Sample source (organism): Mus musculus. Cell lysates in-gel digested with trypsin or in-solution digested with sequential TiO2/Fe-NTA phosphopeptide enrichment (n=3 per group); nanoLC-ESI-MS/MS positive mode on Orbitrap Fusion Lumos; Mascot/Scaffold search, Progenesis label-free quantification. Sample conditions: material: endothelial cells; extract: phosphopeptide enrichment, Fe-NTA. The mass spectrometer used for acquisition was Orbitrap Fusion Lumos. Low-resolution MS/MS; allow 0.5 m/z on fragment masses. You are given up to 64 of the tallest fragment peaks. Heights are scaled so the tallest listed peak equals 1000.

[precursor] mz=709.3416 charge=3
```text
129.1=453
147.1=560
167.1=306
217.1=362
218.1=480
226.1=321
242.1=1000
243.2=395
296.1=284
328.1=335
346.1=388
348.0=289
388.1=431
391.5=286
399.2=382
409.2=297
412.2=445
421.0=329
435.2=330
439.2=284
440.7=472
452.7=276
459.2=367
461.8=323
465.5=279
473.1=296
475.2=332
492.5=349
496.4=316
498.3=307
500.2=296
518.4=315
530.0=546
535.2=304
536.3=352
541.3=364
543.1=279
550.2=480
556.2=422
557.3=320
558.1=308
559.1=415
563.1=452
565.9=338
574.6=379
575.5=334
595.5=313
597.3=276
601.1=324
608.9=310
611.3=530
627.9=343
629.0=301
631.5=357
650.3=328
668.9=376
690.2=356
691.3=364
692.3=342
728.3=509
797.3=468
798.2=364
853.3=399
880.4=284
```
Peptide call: GAILSEEELAAM[+15.9949]S[+79.9663]PTAAAVAK (probable, 95%)
Mods: oxidation on M12 and phosphorylation on S13
Molecular formula: C87H149N22O35PS
Calculated monoisotopic mass: 2125.0014 Da
Error: +0.7 ppm
From protein: Nucleoprotein TPR (Tpr, F6ZDS4)
Position in protein: 441-461
Protein's organism: Mus musculus
Measured neutral mass: 2125.003 Da
Residues whose order the peaks leave open: G1-I3, L4-A11, M12-S13, P14-A16, A18-V19
Peak assignments: b3 (242.1); y1 (147.1); y8 (728.3); y2 (218.1); b2 or y1-H2O (129.1); y4 (388.1); y5 (459.2); y10-H3PO4++ (473.1); b11++ (543.1)